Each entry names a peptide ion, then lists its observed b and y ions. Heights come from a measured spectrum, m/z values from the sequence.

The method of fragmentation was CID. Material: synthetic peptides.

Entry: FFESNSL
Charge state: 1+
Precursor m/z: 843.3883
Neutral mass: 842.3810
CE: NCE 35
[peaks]
712.294; 100% (b(6))
625.262; 73% (b(5))
549.251; 39% (y(5))
424.187; 31% (b(3))
511.219; 26% (b(4))
295.144; 20% (b(2))
420.209; 15% (y(4))
696.320; 7% (y(6))
333.177; 4% (y(3))

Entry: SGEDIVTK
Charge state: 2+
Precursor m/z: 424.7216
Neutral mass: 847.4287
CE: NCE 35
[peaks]
704.383; 100% (y(6))
575.340; 84% (y(5))
347.229; 63% (y(3))
248.160; 47% (y(2))
145.061; 34% (b(2))
274.103; 26% (b(3))
761.404; 23% (y(7))
460.313; 21% (y(4))
601.283; 18% (b(6))
389.130; 17% (b(4))
502.214; 17% (b(5))
702.330; 13% (b(7))
147.113; 12% (y(1))
352.695; 10% (y(6) 2+)
381.206; 7% (y(7) 2+)

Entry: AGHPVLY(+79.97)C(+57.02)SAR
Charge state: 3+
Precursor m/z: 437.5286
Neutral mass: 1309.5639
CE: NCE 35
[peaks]
409.683; 100% (b(7) 2+)
425.170; 54% (y(6) 2+)
333.188; 50% (y(3))
493.219; 47% (y(4))
368.628; 42% (y(5) 2+)
575.330; 41% (b(6))
523.230; 30% (y(8) 2+)
736.248; 24% (y(5))
462.246; 23% (b(5))
489.699; 23% (b(8) 2+)
247.113; 20% (y(4) 2+)
288.169; 20% (b(6) 2+)
266.125; 13% (b(3))
818.360; 13% (b(7))
246.156; 11% (y(2))
533.215; 11% (b(9) 2+)
175.119; 10% (y(1))
620.271; 7% (y(10) 2+)
363.178; 4% (b(4))
568.733; 4% (b(10) 2+)
591.760; 4% (y(9) 2+)
129.066; 3% (b(2))
231.627; 2% (b(5) 2+)
133.566; 1% (b(3) 2+)
167.098; 1% (y(3) 2+)
474.704; 1% (y(7) 2+)

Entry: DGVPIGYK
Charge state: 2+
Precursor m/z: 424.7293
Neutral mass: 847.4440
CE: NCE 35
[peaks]
577.334; 100% (y(5))
272.124; 41% (b(3))
289.171; 8% (y(5) 2+)
173.056; 3% (b(2))
676.403; 3% (y(6))
338.705; 2% (y(6) 2+)
367.198; 1% (y(3))

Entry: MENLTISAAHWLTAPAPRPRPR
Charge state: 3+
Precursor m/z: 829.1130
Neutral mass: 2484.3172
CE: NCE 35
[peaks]
892.495; 100% (y(16) 2+)
999.561; 70% (y(18) 2+)
849.517; 60% (y(7))
949.037; 60% (y(17) 2+)
778.479; 30% (y(6))
813.460; 30% (y(14) 2+)
1056.103; 20% (y(19) 2+)
1113.124; 20% (y(20) 2+)
709.412; 10% (y(12) 2+)

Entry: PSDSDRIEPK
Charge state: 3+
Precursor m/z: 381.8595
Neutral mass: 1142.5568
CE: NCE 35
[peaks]
450.707; 100% (b(8) 2+)
523.759; 61% (y(9) 2+)
244.166; 43% (y(2))
480.243; 14% (y(8) 2+)
422.730; 13% (y(7) 2+)
499.233; 10% (b(9) 2+)
321.700; 8% (y(5) 2+)
373.208; 7% (y(3))
329.643; 5% (b(6) 2+)
502.178; 5% (b(5))
185.092; 4% (b(2))
300.119; 4% (b(3))
486.292; 3% (y(4))
147.113; 2% (y(1))
386.185; 2% (b(7) 2+)
243.650; 1% (y(4) 2+)
387.151; 1% (b(4))
658.279; 1% (b(6))

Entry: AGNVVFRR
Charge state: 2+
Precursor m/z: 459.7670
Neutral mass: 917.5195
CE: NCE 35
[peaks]
744.415; 100% (b(7))
395.738; 75% (y(6) 2+)
790.468; 66% (y(6))
175.119; 64% (y(1))
243.109; 63% (b(3))
424.248; 53% (y(7) 2+)
441.246; 51% (b(5))
342.177; 47% (b(4))
577.357; 47% (y(4))
478.288; 36% (y(3))
338.716; 20% (y(5) 2+)
289.182; 17% (y(4) 2+)
676.425; 14% (y(5))
331.220; 12% (y(2))
588.314; 10% (b(6))
372.711; 3% (b(7) 2+)

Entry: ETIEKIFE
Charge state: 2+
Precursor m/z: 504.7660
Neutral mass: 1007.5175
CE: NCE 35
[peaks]
295.129; 100% (y(2))
536.308; 56% (y(4))
665.350; 38% (y(5))
389.721; 33% (y(6) 2+)
148.060; 27% (y(1))
408.213; 17% (y(3))
778.435; 14% (y(6))
861.472; 10% (b(7))
714.403; 8% (b(6))
473.224; 7% (b(4))
231.098; 6% (b(2))
333.179; 6% (y(5) 2+)
440.245; 6% (y(7) 2+)
431.239; 2% (b(7) 2+)
601.319; 2% (b(5))
344.182; 1% (b(3))

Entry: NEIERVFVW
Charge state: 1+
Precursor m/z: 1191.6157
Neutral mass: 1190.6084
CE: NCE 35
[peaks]
948.530; 100% (y(7))
987.526; 86% (b(8))
706.404; 60% (y(5))
888.457; 31% (b(7))
642.321; 28% (b(5))
741.389; 10% (b(6))
835.446; 7% (y(6))
357.177; 6% (b(3))
1077.573; 6% (y(8))
486.219; 1% (b(4))
550.302; 1% (y(4))

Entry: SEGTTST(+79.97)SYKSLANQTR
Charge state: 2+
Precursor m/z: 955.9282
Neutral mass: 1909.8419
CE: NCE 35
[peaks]
789.421; 100% (y(7))
847.891; 63% (y(15) 2+)
1167.612; 57% (y(10))
589.305; 34% (y(5))
917.516; 31% (y(8))
518.268; 24% (y(4))
1080.580; 22% (y(9))
702.389; 21% (y(6))
768.856; 10% (y(13) 2+)
819.380; 10% (y(14) 2+)
1122.435; 9% (b(10))
868.872; 8% (b(16) 2+)
1322.551; 6% (b(12))
404.225; 5% (y(3))
831.277; 5% (b(8))
912.412; 5% (y(16) 2+)
1393.588; 5% (b(13))
375.151; 4% (b(4))
697.298; 4% (b(13) 2+)
718.332; 4% (y(12) 2+)
1435.658; 4% (y(12))
476.199; 3% (b(5))
563.231; 3% (b(6))
1348.626; 3% (y(11))
276.167; 2% (y(2))
459.262; 2% (y(8) 2+)
744.245; 2% (b(7))
754.319; 2% (b(14) 2+)
994.340; 2% (b(9))
1209.467; 2% (b(11))
1507.631; 2% (b(14))
1736.737; 2% (b(16))